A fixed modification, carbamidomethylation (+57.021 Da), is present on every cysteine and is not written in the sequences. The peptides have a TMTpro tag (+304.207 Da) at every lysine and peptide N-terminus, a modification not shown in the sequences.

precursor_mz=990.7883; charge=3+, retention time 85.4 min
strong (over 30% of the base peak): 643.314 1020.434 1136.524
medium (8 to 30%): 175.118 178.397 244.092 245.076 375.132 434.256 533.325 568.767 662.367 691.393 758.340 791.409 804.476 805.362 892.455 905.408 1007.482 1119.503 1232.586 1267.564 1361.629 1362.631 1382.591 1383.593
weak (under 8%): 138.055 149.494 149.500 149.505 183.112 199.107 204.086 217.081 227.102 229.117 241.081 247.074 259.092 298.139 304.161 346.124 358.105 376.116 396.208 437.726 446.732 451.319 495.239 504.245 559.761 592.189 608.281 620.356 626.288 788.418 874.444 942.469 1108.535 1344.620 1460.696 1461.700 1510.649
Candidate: EVEETDEMDQVELVDFDPNQER
Assignment confidence: 99%
Chemical formula: C118[13C]7H193N29[15N]2O50S
Calculated monoisotopic mass: 2969.3409 Da
Mass error: +0.7 ppm
From protein: DnaJ homolog subfamily A member 1 (DNAJA1, P31689)
Organism: Homo sapiens
Order not fixed by the main ion series: P18-Q20
What each peak is:
y1 175.12
y2 304.16
y5 643.31
y6 758.34
y7 905.41
y8 1020.43
y9 1119.50
y10 1232.59
y11 1361.63
y12 1460.70
b1 434.26
b2 533.33
b3 662.37
b4 791.41
b5 892.46
b6 1007.48
b7 1136.52
b8 1267.56
b9 1382.59
b10 1510.65
y5-NH3 626.29
y10-NH3++ 608.28
b5-H2O 874.44
a7 1108.54
internal TD 217.08
internal VE 229.12
internal EE-H2O 241.08
internal DQ 244.09
internal DE 245.08
internal MD 247.07
internal EE 259.09
internal ETD 346.12
internal DEM-H2O 358.11
internal MDQ 375.13
internal DEM 376.12
y11 isotope 1362.63
b9 isotope 1383.59
y12 isotope 1461.70

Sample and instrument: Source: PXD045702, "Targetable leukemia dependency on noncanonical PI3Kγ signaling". This one is from Homo sapiens. Experimental condition: extract: phosphopeptide enrichment (Fe-NTA). Proteolysis: trypsin. Acquisition details: instrument Orbitrap Fusion Lumos, fragmentation HCD.